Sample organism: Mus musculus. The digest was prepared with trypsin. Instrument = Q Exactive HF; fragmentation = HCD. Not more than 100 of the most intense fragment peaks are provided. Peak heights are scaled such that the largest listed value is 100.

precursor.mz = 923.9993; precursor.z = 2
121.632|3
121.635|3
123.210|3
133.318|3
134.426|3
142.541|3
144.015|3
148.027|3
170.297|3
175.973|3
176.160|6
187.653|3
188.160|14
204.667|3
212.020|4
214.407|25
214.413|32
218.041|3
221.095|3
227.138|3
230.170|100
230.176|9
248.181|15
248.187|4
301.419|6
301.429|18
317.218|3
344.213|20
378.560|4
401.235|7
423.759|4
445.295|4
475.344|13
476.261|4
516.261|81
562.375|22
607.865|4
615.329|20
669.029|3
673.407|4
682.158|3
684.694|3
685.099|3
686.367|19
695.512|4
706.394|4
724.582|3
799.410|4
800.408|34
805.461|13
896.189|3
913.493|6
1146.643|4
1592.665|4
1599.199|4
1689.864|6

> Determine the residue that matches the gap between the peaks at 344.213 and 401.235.
Gap of 57.022 observed, consistent with residue mass 57.021 for glycine (G).

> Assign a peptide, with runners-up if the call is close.
- (tmt)-NGDVANLENESK(tmt)V, firm, 99%

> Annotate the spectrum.
ion	m/z
tag ion	230.170
b3	516.261
b6	800.408
y3	562.375
b1	344.213
b4	615.329
b5	686.367
y5	805.461
y2	475.344
b2	401.235
b7	913.493
int SK(tmt)	445.295
y4-H2O	673.407

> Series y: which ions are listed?
y2, y3 and y5.